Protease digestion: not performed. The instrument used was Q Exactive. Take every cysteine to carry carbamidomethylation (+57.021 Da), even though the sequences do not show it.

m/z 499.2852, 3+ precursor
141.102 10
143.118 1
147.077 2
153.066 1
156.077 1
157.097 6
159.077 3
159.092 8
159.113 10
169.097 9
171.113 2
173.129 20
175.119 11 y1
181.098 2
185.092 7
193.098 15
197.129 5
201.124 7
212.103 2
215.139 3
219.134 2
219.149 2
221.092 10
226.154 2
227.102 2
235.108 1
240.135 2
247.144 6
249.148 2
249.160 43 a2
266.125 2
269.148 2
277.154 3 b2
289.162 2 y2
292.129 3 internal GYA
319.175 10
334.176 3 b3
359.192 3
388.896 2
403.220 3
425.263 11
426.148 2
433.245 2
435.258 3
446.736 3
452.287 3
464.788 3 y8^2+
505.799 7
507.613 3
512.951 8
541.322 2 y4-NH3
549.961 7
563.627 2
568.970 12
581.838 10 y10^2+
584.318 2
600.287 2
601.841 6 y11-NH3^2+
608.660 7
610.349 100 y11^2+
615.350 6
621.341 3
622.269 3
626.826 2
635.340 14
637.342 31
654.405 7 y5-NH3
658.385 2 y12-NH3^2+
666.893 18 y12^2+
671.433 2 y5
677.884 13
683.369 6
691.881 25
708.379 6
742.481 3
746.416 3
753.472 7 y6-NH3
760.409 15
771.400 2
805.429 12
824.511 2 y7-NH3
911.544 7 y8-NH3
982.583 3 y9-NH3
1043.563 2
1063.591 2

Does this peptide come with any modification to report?
None to report.

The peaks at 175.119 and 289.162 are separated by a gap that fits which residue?
The spacing of 114.043 matches asparagine (N), whose residue mass is 114.043.

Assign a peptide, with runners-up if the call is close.
YLGYASAVILRNR
Confidence: confident

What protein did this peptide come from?
Integrin alpha-M (Itgam, P05555, Mus musculus), residues 403 to 415; number of other genes with the same peptide: 7.

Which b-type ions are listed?
b2 and b3.

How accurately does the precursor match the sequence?
Since the calculated m/z is 499.2842, the error works out to +2.1 ppm.

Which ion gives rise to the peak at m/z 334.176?
m/z 334.176 = b3; the first 3 residues (YLG), charge 1+.